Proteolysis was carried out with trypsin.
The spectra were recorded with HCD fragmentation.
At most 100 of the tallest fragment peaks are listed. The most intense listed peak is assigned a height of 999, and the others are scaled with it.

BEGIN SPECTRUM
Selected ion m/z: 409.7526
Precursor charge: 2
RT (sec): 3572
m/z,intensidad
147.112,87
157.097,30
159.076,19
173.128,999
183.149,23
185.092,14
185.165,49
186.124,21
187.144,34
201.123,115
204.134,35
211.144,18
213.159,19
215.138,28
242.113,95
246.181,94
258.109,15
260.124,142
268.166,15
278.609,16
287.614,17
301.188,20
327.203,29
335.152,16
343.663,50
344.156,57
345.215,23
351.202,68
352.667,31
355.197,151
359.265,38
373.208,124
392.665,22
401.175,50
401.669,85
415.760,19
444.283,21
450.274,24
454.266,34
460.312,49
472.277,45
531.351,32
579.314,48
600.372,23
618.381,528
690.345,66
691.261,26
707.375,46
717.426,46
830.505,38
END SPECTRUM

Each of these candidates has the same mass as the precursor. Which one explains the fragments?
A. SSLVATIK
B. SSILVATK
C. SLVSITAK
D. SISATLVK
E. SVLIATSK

Select D (SISATLVK).

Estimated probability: 0.99
Peak labels: 147.11 y1 | 246.18 y2 | 359.27 y3 | 460.31 y4 | 531.35 y5 | 618.38 y6 | 201.12 b2 | 600.37 y6-H2O | 173.13 a2 | 159.08 int(SA) | 185.17 int(LV-CO) | 187.14 int(TL-CO) | 213.16 int(LV) | 215.14 int(TL) | 242.11 int(SAT-H2O) | 260.12 int(SAT) | 373.21 int(ISAT)